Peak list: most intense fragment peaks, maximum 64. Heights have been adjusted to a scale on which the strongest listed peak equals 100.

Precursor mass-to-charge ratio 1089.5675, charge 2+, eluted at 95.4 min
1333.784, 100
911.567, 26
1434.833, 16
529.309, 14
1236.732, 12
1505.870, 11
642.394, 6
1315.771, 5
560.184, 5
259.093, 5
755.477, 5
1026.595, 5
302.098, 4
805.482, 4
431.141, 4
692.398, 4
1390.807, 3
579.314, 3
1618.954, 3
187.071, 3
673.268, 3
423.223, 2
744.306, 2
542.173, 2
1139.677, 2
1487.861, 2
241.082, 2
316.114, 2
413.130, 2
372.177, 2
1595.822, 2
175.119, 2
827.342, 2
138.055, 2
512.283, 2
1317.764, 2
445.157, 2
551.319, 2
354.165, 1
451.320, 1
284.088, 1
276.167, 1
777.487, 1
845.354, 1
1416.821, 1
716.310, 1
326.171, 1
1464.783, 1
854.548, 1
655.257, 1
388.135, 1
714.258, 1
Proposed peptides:
1. DGEEELATPPLDGVILPGVTR: confident
Modifications: none; Formula: C95H156N24O34; Theoretical neutral mass: 2177.1216 Da; Bonds covered: 16 of 20; Residues the ladder does not order: D1-E3, P17-V19
Annotation: 175.119 -> y1, 276.167 -> y2, 529.309 -> y5, 642.394 -> y6, 755.477 -> y7, 854.548 -> y8, 911.567 -> y9, 1026.595 -> y10, 1139.677 -> y11, 1236.732 -> y12, 1333.784 -> y13, 1434.833 -> y14, 1505.870 -> y15, 1618.954 -> y16, 302.098 -> b3, 431.141 -> b4, 560.184 -> b5, 673.268 -> b6, 744.306 -> b7, 845.354 -> b8, 512.283 -> y5-NH3, 1315.771 -> y13-H2O, 1416.821 -> y14-H2O, 1487.861 -> y15-H2O, 284.088 -> b3-H2O, 413.130 -> b4-H2O, 542.173 -> b5-H2O, 655.257 -> b6-H2O, 827.342 -> b8-H2O, 716.310 -> a7, 187.071 -> GE internal, 241.082 -> EE-H2O internal, 259.093 -> EE internal, 316.114 -> GEE internal, 326.171 -> PLD internal, 354.165 -> EEL-H2O internal, 372.177 -> EEL internal, 388.135 -> EEE internal, 423.223 -> PPLD internal, 445.157 -> GEEE internal, 579.314 -> PPLDGV internal

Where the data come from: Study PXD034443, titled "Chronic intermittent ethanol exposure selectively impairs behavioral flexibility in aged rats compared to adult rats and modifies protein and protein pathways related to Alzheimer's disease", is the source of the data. Sample: Rattus norvegicus. Sample conditions: material: hippocampus; time: aged (70 weeks old at start); tmt mix: ethanol gavage and water gavage rats; fraction: 12. The protein sample was treated with trypsin for digestion. For these measurements the instrument was Q Exactive HF.